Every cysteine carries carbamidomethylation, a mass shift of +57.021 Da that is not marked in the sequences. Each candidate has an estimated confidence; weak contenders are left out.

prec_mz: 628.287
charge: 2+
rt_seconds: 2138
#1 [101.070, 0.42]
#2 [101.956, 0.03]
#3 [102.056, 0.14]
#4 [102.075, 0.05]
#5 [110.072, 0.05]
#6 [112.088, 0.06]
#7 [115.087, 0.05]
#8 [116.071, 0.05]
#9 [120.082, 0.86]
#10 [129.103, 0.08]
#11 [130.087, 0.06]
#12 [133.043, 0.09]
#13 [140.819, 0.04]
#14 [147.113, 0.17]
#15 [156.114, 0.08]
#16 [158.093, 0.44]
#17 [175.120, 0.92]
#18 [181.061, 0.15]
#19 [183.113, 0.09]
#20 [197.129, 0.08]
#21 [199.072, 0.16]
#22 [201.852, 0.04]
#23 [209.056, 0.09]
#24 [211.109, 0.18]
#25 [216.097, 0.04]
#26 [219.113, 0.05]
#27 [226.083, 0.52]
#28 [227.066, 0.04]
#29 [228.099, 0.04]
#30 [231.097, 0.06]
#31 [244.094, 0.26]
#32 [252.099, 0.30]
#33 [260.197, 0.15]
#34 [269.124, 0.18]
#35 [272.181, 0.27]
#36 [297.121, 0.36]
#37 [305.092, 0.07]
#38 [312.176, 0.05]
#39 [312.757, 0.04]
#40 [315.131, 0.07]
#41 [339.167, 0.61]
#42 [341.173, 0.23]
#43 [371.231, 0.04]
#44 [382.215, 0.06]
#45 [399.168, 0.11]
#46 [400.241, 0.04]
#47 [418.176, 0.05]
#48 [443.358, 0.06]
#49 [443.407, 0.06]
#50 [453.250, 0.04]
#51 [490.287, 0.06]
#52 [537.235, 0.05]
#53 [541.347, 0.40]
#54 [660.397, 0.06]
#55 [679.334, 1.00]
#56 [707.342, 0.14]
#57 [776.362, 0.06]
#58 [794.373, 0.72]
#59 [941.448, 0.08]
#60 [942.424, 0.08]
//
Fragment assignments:
| m/z | ion |
|---|---|
| 102.056 | a1 |
| 120.082 | Imm-F |
| 129.103 | y1-H2O |
| 130.087 | y1-NH3 |
| 133.043 | Imm-C(cam) |
| 147.113 | y1 |
| 216.097 | a2 |
| 226.083 | b2-H2O |
| 227.066 | b2-NH3 |
| 244.094 | b2 |
| 260.197 | y2 |
| 297.121 | b3-H2O |
| 305.092 | SGC internal |
| 315.131 | b3 |
| 371.231 | y3-H2O |
| 490.287 | y4 |
| 707.342 | y6 |
| 776.362 | y7-H2O |
| 794.373 | y7 |
| 941.448 | y8 |
Proposed peptide: ENAFSGCTELK (confident)
Monoisotopic mass: 1254.5551 Da
Matched intensity: 37%
Backbone bonds with an ion: 7 of 10
Measured neutral mass: 1254.559 Da
Order taken from the database: E1-N2, G6-C7, T8-E9

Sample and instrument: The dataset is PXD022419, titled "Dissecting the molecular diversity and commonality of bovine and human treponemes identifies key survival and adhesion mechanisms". Conditions of this sample: material: cell pellet. Proteolysis: trypsin. Recorded on Q Exactive.